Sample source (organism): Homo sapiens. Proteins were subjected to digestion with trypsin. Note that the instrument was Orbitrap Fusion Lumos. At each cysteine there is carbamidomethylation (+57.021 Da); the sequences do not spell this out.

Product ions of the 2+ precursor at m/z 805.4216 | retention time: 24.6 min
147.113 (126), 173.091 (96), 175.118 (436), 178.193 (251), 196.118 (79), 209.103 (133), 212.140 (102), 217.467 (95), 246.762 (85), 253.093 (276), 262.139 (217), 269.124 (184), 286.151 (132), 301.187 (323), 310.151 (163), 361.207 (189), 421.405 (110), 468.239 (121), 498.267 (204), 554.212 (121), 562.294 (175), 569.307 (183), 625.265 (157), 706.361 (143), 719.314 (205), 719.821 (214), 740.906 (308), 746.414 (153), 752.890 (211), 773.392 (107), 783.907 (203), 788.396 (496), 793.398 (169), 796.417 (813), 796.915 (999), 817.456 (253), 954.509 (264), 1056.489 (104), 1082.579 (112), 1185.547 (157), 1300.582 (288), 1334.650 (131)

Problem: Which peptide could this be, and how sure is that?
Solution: ERELQHAALGGTATR
Assignment confidence: 0.99

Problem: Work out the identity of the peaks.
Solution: 175.118 is y1, 209.103 is internal HA, 269.124 is b2-NH3, 286.151 is b2, 468.239 is b8²⁺, 562.294 is y6, 740.906 is y14²⁺, 746.414 is y8, 793.398 is b6, 796.417 is precursor-H2O²⁺, 796.915 is precursor-NH3²⁺, 817.456 is y9, 954.509 is y10, 1082.579 is y11
Probably mixed in: TAHDEYWHAHVDK, 2+, precursor 804.86. Ions: 147.113 is y1, 173.091 is b2, 262.139 is y2, 310.151 is b3, 361.207 is y3, 498.267 is y4, 569.307 is y5, 706.361 is y6